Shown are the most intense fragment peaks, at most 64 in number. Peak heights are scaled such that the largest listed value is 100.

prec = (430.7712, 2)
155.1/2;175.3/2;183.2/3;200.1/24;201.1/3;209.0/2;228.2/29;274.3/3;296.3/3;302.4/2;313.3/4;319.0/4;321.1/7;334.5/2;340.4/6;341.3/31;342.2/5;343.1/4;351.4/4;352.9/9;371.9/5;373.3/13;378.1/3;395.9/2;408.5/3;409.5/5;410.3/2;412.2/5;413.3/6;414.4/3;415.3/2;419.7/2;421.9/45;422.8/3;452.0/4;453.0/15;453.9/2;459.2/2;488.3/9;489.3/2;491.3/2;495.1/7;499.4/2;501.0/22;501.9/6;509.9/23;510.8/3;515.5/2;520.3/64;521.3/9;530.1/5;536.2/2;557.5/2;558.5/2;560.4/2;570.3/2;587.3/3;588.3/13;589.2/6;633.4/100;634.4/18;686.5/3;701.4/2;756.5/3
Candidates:
1. NLLFVVR - 99%
Modifications: none | Molecular formula: C41H69N11O9 | Theoretical neutral mass: 859.5280 Da | Intensity explained: 61% | Cleavages seen: 5 of 6 | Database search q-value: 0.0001 | Precursor neutral mass: 859.528 Da | Residues whose order the peaks leave open: N1-L2
Marked peaks: y5 (633.4); y4 (520.3); prec-H2O++ (421.9); b3 (341.3); b2 (228.2); a2 (200.1); y5 isotope (634.4); y3 (373.3); b4 (488.3); y4 isotope (521.3); a3 (313.3); y2 (274.3); b6 (686.5); b4 isotope (489.3)

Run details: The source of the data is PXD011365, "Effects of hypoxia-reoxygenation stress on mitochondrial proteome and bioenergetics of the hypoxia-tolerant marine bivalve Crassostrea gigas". Origin (species): Magallana gigas. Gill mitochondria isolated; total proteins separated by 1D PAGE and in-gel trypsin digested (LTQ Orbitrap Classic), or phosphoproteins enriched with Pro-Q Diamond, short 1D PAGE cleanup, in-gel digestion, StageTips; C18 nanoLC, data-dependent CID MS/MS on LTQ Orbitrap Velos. Experimental condition: material: gill mitochondria; extract: phosphoprotein-enriched mitochondrial proteins. Protease: trypsin. The fragment scans are low resolution (about ±0.5 m/z).